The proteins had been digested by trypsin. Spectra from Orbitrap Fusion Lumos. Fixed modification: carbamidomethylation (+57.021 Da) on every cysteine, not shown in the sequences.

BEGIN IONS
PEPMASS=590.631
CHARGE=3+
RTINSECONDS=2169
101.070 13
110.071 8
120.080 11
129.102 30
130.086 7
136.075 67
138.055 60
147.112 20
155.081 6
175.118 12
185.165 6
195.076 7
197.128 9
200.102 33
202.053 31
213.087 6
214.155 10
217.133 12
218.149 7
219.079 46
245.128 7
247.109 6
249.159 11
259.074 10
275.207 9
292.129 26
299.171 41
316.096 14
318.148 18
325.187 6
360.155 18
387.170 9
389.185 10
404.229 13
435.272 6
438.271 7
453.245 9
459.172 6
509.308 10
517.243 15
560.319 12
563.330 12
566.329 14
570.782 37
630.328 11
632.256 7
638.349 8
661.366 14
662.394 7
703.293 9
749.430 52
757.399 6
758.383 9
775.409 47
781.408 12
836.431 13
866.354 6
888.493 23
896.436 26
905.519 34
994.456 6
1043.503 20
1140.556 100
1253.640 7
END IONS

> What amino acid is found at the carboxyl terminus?
Lysine, K.

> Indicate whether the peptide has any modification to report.
Yes. Present: oxidation on M2 and methylation on E10.

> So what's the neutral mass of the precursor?
That works out to 1768.871 Da: (m/z − 1.00728) × 3.

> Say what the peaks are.
y1 147.112; y2 275.207; y3 438.271; y4 509.308; y5 638.349; y6 781.408; y7 896.436; y8 1043.503; y9 1140.556; y9^2 570.782; y10 1253.640; b2 219.079; b3 318.148; b4 389.185; b5 517.243; b6 630.328; y1-H2O 129.102; y1-NH3 130.086; b2-CH4SO 155.081; b4-CH4SO 325.187; b5-CH4SO 453.245; b6-CH4SO 566.329; int(VAQ) 299.171; int(PFD) 360.155; int(DE(+14.02)EA) 459.172; int(PFDE(+14.02)E) 632.256; int(PFDE(+14.02)EA) 703.293; imm(Q) 101.070; imm(F) 120.080; imm(Y) 136.075

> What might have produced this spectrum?
1. AM(+15.99)VAQIPFDE(+14.02)EAYKK (prob. 85%)

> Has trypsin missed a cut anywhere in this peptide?
After K14; 1 in total.

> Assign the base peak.
For m/z 1140.556, the assignment is y9: the last 9 residues (PFDEEAYKK), charge 1+.